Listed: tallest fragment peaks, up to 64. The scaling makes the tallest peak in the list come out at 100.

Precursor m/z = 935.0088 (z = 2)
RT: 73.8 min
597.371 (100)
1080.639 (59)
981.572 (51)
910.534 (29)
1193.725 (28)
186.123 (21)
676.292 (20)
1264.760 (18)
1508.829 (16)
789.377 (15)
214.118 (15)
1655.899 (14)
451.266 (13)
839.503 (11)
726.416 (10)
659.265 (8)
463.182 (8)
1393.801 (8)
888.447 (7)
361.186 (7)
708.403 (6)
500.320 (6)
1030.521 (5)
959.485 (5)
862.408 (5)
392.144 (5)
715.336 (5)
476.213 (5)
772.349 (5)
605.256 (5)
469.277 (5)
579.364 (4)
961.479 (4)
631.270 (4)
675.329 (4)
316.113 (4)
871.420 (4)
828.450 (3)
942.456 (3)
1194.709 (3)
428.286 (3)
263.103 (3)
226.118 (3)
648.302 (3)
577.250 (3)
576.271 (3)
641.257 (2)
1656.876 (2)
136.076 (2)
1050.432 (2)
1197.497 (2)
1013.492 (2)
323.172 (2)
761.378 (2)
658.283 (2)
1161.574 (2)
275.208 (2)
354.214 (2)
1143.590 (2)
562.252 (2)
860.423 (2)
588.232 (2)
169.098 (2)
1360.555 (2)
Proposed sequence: NVFDEAIVAALEPPQKK
Assignment confidence: 0.99
Other candidates: none
PTMs: none | Elemental formula: C85H137N21O26 | Matched intensity: 89% | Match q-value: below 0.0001 | Organism: Sordaria macrospora | Residues the ladder does not order: N1-V2, P14-Q15
Marked peaks: 597.371 [y5], 1080.639 [y10], 981.572 [y9], 910.534 [y8], 1193.725 [y11], 186.123 [a2], 676.292 [b6], 1264.760 [y12], 1508.829 [y14], 789.377 [b7], 214.118 [b2], 1655.899 [y15], 451.266 [int PPQK], 839.503 [y7], 726.416 [y6], 659.265 [b6-17], 463.182 [int FDEA], 1393.801 [y13], 888.447 [b8], 361.186 [b3], 708.403 [y6-18], 500.320 [y4], 1030.521 [b10], 959.485 [b9], 392.144 [int FDE], 476.213 [b4], 772.349 [b7-17], 605.256 [b5], 316.113 [int DEA], 871.420 [b8-17], 828.450 [y15^2], 942.456 [b9-17], 263.103 [int FD], 226.118 [int PQ], 648.302 [a6], 1013.492 [b10-17], 323.172 [int PPQ], 761.378 [a7], 658.283 [b6-18], 275.208 [y2], 354.214 [int PQK], 588.232 [b5-17]
Likely also present: HPEEVDDEVFYGPQSLVFPEAENR [z=3] - 715.336 [y6], 862.408 [y7], 961.479 [y8], 1050.432 [b9], 1197.497 [b10]

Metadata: Species: Sordaria macrospora. Sample conditions: strain: R19027 (wild type); genotype: wild type; genome: PRJNA391581; material: mycelium; time: 7 days; medium: BMM liquid medium; method: trypsin digestion, pH 8. Digestion of the proteins employed trypsin.